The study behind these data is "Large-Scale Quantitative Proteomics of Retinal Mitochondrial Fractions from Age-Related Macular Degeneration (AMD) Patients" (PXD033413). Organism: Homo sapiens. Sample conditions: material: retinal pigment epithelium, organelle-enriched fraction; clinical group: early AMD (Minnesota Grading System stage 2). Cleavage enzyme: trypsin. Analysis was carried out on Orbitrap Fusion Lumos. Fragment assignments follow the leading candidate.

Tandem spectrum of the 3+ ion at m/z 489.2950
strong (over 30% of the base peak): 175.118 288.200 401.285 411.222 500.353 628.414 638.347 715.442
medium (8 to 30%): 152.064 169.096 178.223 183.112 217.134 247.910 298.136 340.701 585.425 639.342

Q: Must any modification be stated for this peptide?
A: The answer is no.

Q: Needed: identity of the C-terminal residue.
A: Arginine (R)

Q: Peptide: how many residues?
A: Peptide length = 14 residues.

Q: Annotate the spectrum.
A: y1 +R 175.118 | y2 +L 288.200 | y3 +L 401.285 | y4 +V 500.353 | y5 +Q 628.414 | y6 +S 715.442 | b4 411.222 | b7 +VAG 638.347 | int PA 169.096 | int PAE 298.136

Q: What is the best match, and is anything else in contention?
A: LPAEVAGLSQVLLR
Match confidence: near certain
Other contenders: none